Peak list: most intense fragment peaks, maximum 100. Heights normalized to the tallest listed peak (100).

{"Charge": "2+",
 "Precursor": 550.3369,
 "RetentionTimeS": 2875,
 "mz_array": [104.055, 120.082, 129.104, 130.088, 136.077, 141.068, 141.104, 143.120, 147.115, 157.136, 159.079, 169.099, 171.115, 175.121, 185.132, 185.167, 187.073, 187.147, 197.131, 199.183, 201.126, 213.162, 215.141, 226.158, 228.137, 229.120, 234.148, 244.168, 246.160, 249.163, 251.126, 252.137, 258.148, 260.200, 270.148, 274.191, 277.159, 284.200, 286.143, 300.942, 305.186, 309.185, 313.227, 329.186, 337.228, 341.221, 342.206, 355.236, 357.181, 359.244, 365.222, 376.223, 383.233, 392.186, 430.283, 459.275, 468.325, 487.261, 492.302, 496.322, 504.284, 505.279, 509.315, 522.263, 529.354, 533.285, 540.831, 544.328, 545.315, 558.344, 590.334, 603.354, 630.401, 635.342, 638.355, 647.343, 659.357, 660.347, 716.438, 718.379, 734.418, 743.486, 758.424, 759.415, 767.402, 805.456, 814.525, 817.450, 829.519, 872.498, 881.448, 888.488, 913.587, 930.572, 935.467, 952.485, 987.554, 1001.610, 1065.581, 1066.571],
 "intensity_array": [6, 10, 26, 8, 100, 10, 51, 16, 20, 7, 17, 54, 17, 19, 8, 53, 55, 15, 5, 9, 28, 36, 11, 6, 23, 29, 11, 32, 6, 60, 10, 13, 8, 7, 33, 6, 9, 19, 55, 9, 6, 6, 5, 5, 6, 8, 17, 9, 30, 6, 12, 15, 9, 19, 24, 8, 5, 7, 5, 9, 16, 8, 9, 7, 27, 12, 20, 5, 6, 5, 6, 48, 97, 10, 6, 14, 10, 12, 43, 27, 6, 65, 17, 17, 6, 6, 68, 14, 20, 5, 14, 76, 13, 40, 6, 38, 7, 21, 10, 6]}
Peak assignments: [(175.121, "y1"), (246.160, "y2"), (359.244, "y3"), (430.283, "y4"), (529.354, "y5"), (630.401, "y6"), (743.486, "y7"), (814.525, "y8"), (913.587, "y9"), (187.073, "b2"), (286.143, "b3"), (357.181, "b4"), (159.079, "a2"), (258.148, "a3"), (329.186, "a4"), (284.200, "int(VAI)"), (355.236, "int(VAIA)")]
Match: GEVAITVAIAR
Confidence in the match: 99%
PTMs: none; Calculated monoisotopic mass: 1098.6397 Da; Mass error: +17.8 ppm; Share of listed intensity explained: 26%; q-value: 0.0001; Neutral mass: 1098.659 Da; Stretches of unproven order: G1-E2
Probably co-isolated: PATLLVQAASK (2+), giving y1 147.115, b2 169.099, y2 234.148, b3 270.148, y3 305.186, y4 376.223, b4 383.233, b5 496.322, y5 504.284, y6 603.354, y7 716.438, y8 829.519, y9 930.572, y10 1001.610

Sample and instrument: Digestion was done with trypsin. Instrument: Q Exactive HF-X; fragmentation: HCD.